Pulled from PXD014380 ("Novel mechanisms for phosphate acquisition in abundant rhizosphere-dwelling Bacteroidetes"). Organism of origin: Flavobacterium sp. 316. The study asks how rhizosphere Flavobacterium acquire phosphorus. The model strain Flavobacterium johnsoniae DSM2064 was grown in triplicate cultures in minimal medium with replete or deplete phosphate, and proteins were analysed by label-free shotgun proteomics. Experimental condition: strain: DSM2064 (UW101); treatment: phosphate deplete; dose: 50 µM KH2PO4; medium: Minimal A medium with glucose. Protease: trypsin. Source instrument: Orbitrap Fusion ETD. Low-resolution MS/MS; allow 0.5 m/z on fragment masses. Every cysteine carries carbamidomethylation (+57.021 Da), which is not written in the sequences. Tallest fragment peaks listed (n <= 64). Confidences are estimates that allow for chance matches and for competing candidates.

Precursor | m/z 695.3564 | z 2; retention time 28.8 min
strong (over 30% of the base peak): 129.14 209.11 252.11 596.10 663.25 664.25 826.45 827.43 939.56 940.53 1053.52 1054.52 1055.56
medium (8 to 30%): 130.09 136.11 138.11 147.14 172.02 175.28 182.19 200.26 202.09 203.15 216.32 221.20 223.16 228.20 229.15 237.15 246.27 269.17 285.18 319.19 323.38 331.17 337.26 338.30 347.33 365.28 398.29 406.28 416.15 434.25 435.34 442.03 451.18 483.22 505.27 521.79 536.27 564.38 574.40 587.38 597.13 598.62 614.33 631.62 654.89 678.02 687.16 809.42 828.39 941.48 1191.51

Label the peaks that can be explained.
y(1)+ (175.28) | y(2)+ (246.27) | y(4)+ (505.27) | y(6)+ (663.25) | y(7)+ (826.45) | y(8)+ (939.56) | y(9)+ (1053.52) | y(10)++ (596.10) | y(11)++ (631.62) | b(2)+ (200.26) | b(3)+ (337.26) | b(4)+ (451.18) | b(5)+ (564.38) | y(2)-H2O+ (228.20) | y(2)-NH3+ (229.15) | y(7)-NH3+ (809.42) | b(2)-H2O+ (182.19) | b(3)-H2O+ (319.19) | b(4)-NH3+ (434.25) | imm. Y (136.11)

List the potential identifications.
KAHNIYGTQMAR 0.99

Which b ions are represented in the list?
b2, b3, b4 and b5.

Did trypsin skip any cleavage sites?
1 found, after K1.